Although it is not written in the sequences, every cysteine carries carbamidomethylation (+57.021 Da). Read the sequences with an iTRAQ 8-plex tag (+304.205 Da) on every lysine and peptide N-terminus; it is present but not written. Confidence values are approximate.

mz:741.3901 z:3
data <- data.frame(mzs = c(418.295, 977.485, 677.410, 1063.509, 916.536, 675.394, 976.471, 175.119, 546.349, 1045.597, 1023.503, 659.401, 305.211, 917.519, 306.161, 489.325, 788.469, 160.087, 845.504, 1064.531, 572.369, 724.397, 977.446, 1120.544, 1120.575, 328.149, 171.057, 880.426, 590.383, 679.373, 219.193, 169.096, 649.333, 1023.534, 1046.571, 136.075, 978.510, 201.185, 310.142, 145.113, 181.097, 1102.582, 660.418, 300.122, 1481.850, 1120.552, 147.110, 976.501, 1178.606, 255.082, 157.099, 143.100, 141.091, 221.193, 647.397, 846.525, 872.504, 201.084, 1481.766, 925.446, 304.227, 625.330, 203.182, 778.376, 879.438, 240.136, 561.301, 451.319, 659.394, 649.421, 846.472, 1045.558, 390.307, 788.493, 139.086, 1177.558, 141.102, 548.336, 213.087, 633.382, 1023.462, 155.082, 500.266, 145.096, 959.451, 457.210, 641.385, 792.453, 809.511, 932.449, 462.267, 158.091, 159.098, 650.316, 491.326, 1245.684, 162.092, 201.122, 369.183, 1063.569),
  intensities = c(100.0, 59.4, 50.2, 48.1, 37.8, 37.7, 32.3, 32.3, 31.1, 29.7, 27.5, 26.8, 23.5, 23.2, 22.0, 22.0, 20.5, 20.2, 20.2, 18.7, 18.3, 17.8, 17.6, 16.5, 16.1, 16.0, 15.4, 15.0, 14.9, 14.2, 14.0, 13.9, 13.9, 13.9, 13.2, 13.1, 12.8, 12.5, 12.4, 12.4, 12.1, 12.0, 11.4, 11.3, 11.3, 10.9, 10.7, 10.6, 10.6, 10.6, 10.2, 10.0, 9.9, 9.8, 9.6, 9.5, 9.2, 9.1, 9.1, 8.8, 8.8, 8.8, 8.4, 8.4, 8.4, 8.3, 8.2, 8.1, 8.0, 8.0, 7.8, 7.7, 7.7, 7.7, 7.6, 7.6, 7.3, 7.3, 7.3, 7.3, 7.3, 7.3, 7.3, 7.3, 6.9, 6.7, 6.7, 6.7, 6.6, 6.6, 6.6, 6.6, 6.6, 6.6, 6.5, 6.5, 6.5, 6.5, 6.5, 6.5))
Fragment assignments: y1 175.119, y4 462.267, y5 625.330, y6 724.397, y9 1023.503, y10 1120.552, b1 418.295, b2 546.349, b3 675.394, b4 788.493, b5 917.519, y1-NH3 158.091, b11-NH3 1481.766, a1 390.307, a3 647.397, immonium Y 136.075, whole tag 305.211
What it could be: {"LQELEANPPSDVYLSSR": "99%"}
Elemental formula: C90[13C]7H156N25[15N]O33
Precursor error: -2.2 ppm
Backbone bonds with an ion: 11 of 16
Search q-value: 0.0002
Protein match: Lysine-specific histone demethylase 1A (Kdm1a, Q6ZQ88)
Position in protein: 509-525
Measured neutral mass: 2221.148 Da

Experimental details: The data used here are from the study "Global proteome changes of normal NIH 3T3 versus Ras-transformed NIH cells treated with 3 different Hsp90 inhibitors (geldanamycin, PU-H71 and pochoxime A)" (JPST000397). The sample material stems from Mus musculus. The sample: material: cultured fibroblast cells; time: 24 h treatment; medium: DMEM with 10% fetal bovine serum; mixed in run: normal NIH-3T3 and Ras-transformed NIH-3T3 cells treated with vehicle (DMSO), geldanamycin, PU-H71 or pochoxime A. enzyme=trypsin. The mass spectrometer used for acquisition was TripleTOF 5600.